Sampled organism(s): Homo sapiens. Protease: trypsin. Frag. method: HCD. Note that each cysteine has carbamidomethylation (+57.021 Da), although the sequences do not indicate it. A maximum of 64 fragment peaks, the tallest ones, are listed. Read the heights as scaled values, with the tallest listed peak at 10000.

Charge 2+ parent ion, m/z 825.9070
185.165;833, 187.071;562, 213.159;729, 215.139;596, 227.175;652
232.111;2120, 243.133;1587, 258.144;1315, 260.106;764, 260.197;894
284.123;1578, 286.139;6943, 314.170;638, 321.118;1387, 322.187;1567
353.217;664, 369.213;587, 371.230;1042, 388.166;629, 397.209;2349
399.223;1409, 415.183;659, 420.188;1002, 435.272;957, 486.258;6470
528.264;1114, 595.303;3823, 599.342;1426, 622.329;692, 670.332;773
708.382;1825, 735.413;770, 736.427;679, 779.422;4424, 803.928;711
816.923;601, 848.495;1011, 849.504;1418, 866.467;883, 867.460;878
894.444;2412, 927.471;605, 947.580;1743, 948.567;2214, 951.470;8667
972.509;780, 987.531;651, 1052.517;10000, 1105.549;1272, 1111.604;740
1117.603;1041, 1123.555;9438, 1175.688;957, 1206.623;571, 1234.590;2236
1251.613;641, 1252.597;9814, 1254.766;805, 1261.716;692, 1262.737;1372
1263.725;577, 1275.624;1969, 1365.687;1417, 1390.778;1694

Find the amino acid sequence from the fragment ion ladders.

The 2+ precursor ion, m/z 825.9070, has neutral mass 1649.799 Da.

The y series is read from the C-terminus and starts from water plus a proton (19.018):
y2 322.187: +303.169 = a gap that may be F + R (this step gives no order)
y3 435.272: +113.085 = L/I
y4 595.303: +160.031 = C(+57.02)
y5 708.382: +113.079 = L/I
y6 779.422: +71.040 = A
y7 894.444: +115.022 = D
y8 951.470: +57.026 = G
y9 1052.517: +101.047 = T
y10 1123.555: +71.038 = A
y11 1252.597: +129.042 = a mass that would fit E
y12 1365.687: +113.090 = L/I
Last y ion to whole peptide (MH+): 285.12 = residues not identified by this step

b ladder as read from the N-terminus, with a proton (1.007) as the base:
b(n) 187.071: +186.064 = a gap that may be W, or A + D, or E + G (this step gives no order)
b(n) 286.139: +99.068 = V
b(n) 399.223: +113.084 = L/I
b(n) 528.264: +129.041 = a mass that would fit E

These singly charged ions give only part of the sequence: <gap 186.064>VL<gap 129.041>ATGDALCL<gap 303.169>. L stands for leucine or isoleucine, which have the same mass.

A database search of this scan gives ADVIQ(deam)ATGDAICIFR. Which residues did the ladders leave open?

186.064: AD, 186.064 by calculation
129.041: Q(deam), 129.043 by calculation
303.169: FR, 303.170 by calculation
Its calculated mass is 1649.808 Da, and the precursor gives 1649.799.

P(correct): 0.99
Annotation:
* 1052.52 = y9
* 1252.60 = y11
* 1123.56 = y10
* 951.47 = y8
* 286.14 = b3
* 779.42 = y6
* 595.30 = y4
* 894.44 = y7
* 1234.59 = y11-H2O
* 708.38 = y5
* 243.13 = int. IQ(deam)
* 322.19 = y2
* 1365.69 = y12
* 399.22 = b4
* 258.14 = a3
* 1105.55 = y10-H2O
* 528.26 = b5
* 371.23 = a4
* 435.27 = y3
* 185.17 = int. VI-CO
* 213.16 = int. VI
* 314.17 = int. IQ(deam)A
* 215.14 = int. IQ(deam)-CO
* 187.07 = b2